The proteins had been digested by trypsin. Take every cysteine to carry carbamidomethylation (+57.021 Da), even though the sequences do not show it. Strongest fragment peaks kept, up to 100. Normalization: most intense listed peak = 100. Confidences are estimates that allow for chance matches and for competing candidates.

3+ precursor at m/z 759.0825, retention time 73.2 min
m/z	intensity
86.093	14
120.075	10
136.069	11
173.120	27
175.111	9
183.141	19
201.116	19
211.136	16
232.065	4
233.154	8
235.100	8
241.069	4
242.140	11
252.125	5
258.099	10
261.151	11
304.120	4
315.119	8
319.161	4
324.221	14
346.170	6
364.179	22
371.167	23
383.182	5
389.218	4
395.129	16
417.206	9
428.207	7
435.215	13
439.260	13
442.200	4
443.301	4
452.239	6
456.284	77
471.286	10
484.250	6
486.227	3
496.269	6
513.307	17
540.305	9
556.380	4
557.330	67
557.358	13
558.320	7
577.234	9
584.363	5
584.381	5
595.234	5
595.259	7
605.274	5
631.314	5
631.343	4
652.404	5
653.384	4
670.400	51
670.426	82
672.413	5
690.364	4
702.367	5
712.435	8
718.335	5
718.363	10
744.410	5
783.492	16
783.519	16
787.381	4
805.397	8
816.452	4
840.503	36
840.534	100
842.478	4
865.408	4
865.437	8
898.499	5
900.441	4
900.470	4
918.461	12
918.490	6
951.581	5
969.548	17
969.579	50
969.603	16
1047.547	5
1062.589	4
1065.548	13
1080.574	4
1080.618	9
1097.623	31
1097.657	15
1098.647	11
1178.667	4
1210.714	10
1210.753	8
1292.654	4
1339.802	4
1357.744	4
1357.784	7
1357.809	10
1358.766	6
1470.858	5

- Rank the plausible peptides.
  SIYACPILFLQEGILTPIAR, 99%

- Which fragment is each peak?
  346.170 -> b(3)-H2O, 389.218 -> internal-FLQ, 417.206 -> b(4)-H2O, 439.260 -> y(4)-NH3, 456.284 -> y(4), 540.305 -> y(5)-NH3, 557.330 -> y(5), 577.234 -> b(5)-H2O, 584.381 -> internal-PILFL, 595.259 -> b(5), 652.404 -> y(6)-H2O, 670.400 -> y(12)-H2O^2, 670.426 -> y(6), 712.435 -> internal-PILFLQ, 783.519 -> y(7), 787.381 -> b(7)-H2O, 805.397 -> b(7), 840.534 -> y(8), 900.470 -> b(8)-H2O, 918.461 -> b(8), 951.581 -> y(9)-H2O, 969.579 -> y(9), 1047.547 -> b(9)-H2O, 1065.548 -> b(9), 1080.618 -> y(10)-NH3, 1097.623 -> y(10), 1210.714 -> y(11), 1357.784 -> y(12), 1470.858 -> y(13)

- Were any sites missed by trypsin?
  Zero missed sites.

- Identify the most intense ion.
  The ion at m/z 840.534 is y(8), corresponding to the last 8 residues (GILTPIAR), charge 1+.